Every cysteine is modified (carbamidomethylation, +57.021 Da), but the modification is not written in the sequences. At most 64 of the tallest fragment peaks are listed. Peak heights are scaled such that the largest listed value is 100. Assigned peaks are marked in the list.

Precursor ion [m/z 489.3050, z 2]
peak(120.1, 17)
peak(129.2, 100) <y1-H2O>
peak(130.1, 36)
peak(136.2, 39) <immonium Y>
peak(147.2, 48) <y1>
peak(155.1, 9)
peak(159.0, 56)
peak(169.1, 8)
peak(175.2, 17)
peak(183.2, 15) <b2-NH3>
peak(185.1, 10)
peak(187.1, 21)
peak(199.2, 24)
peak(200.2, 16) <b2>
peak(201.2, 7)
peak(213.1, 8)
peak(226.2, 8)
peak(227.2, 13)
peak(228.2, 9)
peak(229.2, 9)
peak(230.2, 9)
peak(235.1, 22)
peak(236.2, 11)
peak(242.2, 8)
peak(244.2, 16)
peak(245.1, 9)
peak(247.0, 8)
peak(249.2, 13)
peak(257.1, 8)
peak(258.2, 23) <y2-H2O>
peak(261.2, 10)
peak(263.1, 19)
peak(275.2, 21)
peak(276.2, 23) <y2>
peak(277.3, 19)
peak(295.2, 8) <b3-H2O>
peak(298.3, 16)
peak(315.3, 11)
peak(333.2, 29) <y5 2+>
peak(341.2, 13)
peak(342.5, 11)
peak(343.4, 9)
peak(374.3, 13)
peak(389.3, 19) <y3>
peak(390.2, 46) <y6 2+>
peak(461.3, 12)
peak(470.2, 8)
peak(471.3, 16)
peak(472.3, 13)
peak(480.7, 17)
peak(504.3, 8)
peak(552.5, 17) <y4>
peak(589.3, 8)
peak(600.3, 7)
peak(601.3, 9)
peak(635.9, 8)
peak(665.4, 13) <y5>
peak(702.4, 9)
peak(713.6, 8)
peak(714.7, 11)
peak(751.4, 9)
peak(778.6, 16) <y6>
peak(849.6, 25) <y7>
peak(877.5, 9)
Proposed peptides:
  KALIYIEK, firm, 99%
Mass error: -0.3 ppm
Protein: Outer membrane protein assembly factor BamD (bamD, P57482)
Order taken from the database: none

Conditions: The biological material was derived from Buchnera aphidicola str. APS (Acyrthosiphon pisum). Tests a procedure to isolate flagellum basal body complexes from the membrane of the aphid endosymbiont Buchnera aphidicola. Samples were taken at five successive purification steps (lysate, pH 10, first spin, third spin, final pellet) and analysed by proteomics to follow the enrichment of flagellum-related proteins. Experimental condition: strain: APS (symbiont of Acyrthosiphon pisum); material: Buchnera cells isolated from pea aphids; host: Acyrthosiphon pisum line LSR1, 4th instar. Cleavage enzyme: trypsin. Instrument = Orbitrap Fusion. Fragment m/z values are accurate only to about 0.5.